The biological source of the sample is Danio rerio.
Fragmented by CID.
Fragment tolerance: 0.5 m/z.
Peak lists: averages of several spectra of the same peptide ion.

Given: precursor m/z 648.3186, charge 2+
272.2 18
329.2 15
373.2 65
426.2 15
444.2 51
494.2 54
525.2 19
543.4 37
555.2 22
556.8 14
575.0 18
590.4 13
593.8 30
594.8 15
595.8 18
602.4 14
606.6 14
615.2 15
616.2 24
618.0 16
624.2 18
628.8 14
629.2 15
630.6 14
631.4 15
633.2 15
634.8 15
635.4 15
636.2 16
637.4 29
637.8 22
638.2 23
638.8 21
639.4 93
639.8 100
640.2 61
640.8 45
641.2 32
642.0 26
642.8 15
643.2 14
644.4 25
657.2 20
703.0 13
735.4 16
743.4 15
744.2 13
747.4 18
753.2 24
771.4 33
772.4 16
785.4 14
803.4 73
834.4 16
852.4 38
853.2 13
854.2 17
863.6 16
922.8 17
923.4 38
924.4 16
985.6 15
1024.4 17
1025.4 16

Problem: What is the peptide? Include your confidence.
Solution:
- M(+15.99)YDVDLVATPR 99%

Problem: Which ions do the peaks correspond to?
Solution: y2 at 272.2, y3 at 373.2, b3 or y4-H2O at 426.2, y4 at 444.2, b4 at 525.2, y5 at 543.4, y10^2 at 575.0, prec-H2O^2 at 639.4, b6 at 753.2, y7 at 771.4, y7 13C at 772.4, b7-H2O at 834.4, b7 at 852.4, b8 at 923.4, b8 13C at 924.4, y9 at 985.6, b9 at 1024.4